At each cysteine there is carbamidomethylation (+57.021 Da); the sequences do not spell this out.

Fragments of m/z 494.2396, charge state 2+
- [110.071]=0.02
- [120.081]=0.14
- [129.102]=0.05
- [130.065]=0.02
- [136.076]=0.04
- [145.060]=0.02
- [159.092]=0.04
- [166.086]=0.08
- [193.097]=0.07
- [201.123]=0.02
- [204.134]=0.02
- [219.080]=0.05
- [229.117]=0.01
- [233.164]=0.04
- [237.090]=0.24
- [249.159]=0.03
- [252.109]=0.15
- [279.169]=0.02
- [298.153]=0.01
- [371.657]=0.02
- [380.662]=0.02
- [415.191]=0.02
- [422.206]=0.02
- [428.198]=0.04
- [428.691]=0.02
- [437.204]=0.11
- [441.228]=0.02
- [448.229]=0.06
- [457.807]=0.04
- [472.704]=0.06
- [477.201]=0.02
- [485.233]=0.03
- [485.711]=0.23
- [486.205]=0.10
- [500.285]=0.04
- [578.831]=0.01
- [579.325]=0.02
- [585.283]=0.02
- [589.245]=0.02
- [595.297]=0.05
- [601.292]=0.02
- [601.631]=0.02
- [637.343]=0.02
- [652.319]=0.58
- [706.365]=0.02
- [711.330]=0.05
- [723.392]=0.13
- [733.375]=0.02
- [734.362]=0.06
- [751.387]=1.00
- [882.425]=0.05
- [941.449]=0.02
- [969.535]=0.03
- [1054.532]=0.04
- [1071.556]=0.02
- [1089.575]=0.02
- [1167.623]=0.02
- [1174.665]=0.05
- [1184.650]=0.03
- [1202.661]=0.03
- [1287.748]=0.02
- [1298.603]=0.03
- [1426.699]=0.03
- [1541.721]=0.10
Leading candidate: HNPVFGVMS
Confidence: almost certain
Lower-ranked matches: none found
Chemical formula: C44H66N12O12S | Mass error: +0.3 ppm | Backbone bonds with an ion: 6 of 8 | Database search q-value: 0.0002 | Residues whose order the peaks leave open: H1-N2, P3-V4
Fragment assignments:
mz,ion
110.071,imm. H
120.081,imm. F
219.080,y2-H2O
237.090,y2
252.109,b2
298.153,b5(2+)
448.229,b4
485.233,prec-H2O(2+)
500.285,int PVFGV
595.297,b5
652.319,b6
723.392,a7
733.375,b7-H2O
734.362,b7-NH3
751.387,b7
882.425,b8

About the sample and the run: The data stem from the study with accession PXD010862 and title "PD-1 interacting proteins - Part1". Organism: Mus musculus. Conditions of this sample: material: CD4+ effector T cells; extract: Strep-Tactin affinity purification of PD-1 complexes. Proteolytic enzyme: trypsin. Instrument: Orbitrap Fusion Lumos. Peaks come from MaxQuant's processed lists, in which most multiply charged fragments are given as 1+.